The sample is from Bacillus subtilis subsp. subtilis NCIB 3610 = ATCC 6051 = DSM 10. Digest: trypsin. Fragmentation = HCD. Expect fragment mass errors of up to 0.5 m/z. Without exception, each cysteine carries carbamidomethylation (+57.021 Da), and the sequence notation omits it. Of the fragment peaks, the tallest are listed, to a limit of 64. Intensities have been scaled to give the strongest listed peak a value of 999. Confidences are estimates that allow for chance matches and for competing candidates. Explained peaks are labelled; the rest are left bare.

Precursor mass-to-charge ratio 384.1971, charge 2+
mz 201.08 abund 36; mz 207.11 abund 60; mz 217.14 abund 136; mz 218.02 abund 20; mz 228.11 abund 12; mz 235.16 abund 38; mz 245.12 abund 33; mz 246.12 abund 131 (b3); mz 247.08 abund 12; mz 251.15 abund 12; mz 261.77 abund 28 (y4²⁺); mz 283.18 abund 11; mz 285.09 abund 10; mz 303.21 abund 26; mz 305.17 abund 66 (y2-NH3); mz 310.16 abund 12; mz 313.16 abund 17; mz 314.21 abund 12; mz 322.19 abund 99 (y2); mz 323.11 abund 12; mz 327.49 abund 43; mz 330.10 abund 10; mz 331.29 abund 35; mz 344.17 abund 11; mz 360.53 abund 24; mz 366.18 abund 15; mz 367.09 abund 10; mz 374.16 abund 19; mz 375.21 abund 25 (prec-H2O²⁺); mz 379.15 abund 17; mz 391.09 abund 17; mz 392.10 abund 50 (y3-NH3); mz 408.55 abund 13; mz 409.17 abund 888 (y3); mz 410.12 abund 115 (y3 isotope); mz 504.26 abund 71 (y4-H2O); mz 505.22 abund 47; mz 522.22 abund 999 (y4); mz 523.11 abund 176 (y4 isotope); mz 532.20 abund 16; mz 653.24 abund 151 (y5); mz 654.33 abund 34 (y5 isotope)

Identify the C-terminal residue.
It is arginine (R).

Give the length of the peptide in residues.
The peptide is 7 residues long.

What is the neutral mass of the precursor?
The expression (m/z − 1.00728) × 2 evaluates to 766.380 Da.

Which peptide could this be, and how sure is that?
* GGMLSFR (probable)

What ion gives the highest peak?
Identity of m/z 522.22: y4 - the last 4 residues (LSFR), charge 1+.